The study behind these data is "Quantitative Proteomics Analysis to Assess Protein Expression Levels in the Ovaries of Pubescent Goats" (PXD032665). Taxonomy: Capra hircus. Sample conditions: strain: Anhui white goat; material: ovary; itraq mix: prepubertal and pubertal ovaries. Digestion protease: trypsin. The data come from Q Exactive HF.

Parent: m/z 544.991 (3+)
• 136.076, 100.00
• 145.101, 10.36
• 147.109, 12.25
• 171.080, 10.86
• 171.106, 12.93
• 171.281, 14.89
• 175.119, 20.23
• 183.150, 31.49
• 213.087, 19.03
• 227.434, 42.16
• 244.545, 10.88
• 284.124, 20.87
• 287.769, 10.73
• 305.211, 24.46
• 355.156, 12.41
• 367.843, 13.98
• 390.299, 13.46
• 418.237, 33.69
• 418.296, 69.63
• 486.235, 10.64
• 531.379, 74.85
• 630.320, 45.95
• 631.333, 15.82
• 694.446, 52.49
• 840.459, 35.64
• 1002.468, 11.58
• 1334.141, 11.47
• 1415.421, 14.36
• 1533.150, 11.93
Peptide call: (+304.21)-IIYVPLPDAATR, 0.99
Modifications: an iTRAQ 8-plex tag on the N-terminus
Calculated mass: 1631.9553 Da
Explained intensity: 66%
Bond coverage: 7 of 11
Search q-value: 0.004
Residues the ladder does not order: P5-L6, P7-D8, A9-T11
Labelled peaks: 175.119 y1 +R, 418.237 y4 +AAT, 630.320 y6 +PD, 840.459 y8 +PL, 418.296 b1 +(+304.21)-I, 531.379 b2 +I, 694.446 b3 +Y, 390.299 a1, 213.087 int. PD, 284.124 int. PDA, 136.076 immonium Y, 305.211 tag ion